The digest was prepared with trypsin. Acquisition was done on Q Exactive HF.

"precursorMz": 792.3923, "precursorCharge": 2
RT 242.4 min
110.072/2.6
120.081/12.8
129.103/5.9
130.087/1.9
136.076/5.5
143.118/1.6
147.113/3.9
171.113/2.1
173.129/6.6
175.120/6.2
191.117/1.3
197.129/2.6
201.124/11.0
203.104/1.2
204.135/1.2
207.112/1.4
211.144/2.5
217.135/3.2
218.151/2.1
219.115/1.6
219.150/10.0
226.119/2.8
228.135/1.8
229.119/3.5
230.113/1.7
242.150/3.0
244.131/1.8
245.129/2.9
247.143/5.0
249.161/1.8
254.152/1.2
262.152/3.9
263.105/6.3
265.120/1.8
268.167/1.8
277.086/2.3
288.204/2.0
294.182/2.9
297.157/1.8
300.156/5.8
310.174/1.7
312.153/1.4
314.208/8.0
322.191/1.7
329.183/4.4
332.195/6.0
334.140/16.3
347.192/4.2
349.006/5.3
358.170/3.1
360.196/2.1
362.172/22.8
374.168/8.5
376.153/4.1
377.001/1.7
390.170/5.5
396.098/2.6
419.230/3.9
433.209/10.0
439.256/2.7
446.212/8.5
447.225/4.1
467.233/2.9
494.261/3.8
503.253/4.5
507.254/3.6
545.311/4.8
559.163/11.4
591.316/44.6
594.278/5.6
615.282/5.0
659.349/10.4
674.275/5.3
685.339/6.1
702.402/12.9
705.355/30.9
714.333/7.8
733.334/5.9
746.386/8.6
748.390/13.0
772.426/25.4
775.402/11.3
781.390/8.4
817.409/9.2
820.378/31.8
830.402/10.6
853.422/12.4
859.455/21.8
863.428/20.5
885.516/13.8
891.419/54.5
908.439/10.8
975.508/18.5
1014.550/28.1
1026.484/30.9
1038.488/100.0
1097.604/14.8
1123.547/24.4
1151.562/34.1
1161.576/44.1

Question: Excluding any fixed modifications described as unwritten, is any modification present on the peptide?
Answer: The answer is no.

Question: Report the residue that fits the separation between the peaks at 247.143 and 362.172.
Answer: The difference is 115.029, which corresponds to aspartate (D), residue mass 115.027.

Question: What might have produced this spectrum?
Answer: VFDALFADNPFEAK (prob. 99%)

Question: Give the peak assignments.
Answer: [(147.11, "y1"), (218.15, "y2"), (347.19, "y3"), (494.26, "y4"), (591.32, "y5"), (705.36, "y6"), (820.38, "y7"), (891.42, "y8"), (446.21, "y8 2+"), (1038.49, "y9"), (1151.56, "y10"), (247.14, "b2"), (362.17, "b3"), (433.21, "b4"), (129.10, "y1-H2O"), (130.09, "y1-NH3"), (201.12, "y2-NH3"), (329.18, "y3-H2O"), (746.39, "b7-H2O"), (219.15, "a2"), (217.14, "int. PF-CO"), (245.13, "int. PF"), (263.11, "int. FD"), (300.16, "int. DAL"), (332.20, "int. ALF"), (334.14, "int. FDA"), (374.17, "int. PFE"), (447.23, "int. FDAL"), (120.08, "imm. F")]

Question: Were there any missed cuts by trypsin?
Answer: There are none.

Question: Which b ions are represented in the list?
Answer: b2, b3 and b4.

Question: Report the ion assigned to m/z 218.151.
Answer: The peak at m/z 218.151 is the ion y2, which here means the last 2 residues (AK), charge 1+.

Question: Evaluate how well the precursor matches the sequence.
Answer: Referenced to the computed m/z of 792.3907, the error is +2.1 ppm.